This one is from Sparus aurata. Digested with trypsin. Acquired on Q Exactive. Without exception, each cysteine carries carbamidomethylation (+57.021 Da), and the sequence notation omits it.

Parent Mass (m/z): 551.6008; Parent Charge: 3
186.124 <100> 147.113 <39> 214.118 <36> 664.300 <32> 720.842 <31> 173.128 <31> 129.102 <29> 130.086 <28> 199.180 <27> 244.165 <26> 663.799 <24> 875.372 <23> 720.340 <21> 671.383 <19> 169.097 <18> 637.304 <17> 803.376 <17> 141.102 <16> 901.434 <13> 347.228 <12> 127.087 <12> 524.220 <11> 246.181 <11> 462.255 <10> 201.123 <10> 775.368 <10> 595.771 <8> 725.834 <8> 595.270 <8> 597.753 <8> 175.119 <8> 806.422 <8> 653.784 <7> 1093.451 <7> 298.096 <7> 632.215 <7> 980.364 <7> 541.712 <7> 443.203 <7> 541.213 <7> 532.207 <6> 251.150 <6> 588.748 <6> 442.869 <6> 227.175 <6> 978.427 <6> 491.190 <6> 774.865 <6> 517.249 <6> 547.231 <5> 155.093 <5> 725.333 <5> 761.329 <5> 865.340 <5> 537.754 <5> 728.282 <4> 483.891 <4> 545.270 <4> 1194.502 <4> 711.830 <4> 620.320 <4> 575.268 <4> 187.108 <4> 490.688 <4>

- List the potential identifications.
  {"NVIHDRDPEDDTVK": 0.99}

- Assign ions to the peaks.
  129.102 (y1-H2O); 130.086 (y1-NH3); 147.113 (y1); 186.124 (a2); 214.118 (b2); 246.181 (y2); 347.228 (y3); 442.869 (y11³⁺); 443.203 (y11³⁺ 13C); 462.255 (y4); 524.220 (internal HDRD); 537.754 (y9²⁺); 595.270 (y10²⁺); 595.771 (y10²⁺ 13C); 653.784 (b11²⁺); 663.799 (y11²⁺); 664.300 (y11²⁺ 13C); 711.830 (y12-NH3²⁺); 720.340 (y12²⁺); 720.842 (y12²⁺ 13C); 803.376 (y7)